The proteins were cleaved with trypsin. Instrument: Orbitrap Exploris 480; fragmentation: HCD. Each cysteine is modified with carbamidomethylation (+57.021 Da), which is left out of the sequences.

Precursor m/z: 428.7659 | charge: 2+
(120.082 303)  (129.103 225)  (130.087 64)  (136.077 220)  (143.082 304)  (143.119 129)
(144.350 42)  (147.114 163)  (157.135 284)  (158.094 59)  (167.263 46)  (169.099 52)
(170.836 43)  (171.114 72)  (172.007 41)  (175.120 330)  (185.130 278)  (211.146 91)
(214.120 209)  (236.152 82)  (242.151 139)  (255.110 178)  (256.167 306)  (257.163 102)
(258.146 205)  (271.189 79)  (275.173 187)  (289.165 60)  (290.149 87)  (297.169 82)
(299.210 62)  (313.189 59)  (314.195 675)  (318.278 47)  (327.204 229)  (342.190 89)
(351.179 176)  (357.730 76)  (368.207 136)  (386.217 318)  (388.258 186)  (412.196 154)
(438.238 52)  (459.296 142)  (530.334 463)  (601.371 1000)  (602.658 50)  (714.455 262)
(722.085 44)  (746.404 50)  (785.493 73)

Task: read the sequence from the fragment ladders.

The precursor's neutral mass is 855.517 Da, given m/z 428.7659 and charge 2+.

y ladder from the C-terminus, baseline water + proton = 19.018:
y1 147.114: +128.096 = K
y2 275.173: +128.059 = Q
y3 388.258: +113.085 = L/I
y4 459.296: +71.038 = A
y5 530.334: +71.038 = A
y6 601.371: +71.037 = A
y7 714.455: +113.084 = L/I
y8 785.493: +71.038 = A
Last y ion to whole peptide (MH+): 71.03 = A

b ladder (N-terminus first), start = proton (1.007):
b2 143.082: +142.075 = possibly A + A
b3 256.167: +113.085 = L/I
b4 327.204: +71.037 = A

AAIAAALQK matches; calculated mass 855.518 Da. Caveat: nothing in these steps tells L from I.

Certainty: high
Explained peaks: 147.11 = y1, 275.17 = y2, 388.26 = y3, 459.30 = y4, 530.33 = y5, 601.37 = y6, 714.46 = y7, 357.73 = y7++, 785.49 = y8, 143.08 = b2, 256.17 = b3, 327.20 = b4, 129.10 = y1-H2O, 130.09 = y1-NH3, 257.16 = y2-H2O, 258.15 = y2-NH3, 299.21 = a4, 157.14 = internal AI-CO, 185.13 = internal AI, 214.12 = internal AAA, 242.15 = internal LQ, 313.19 = internal ALQ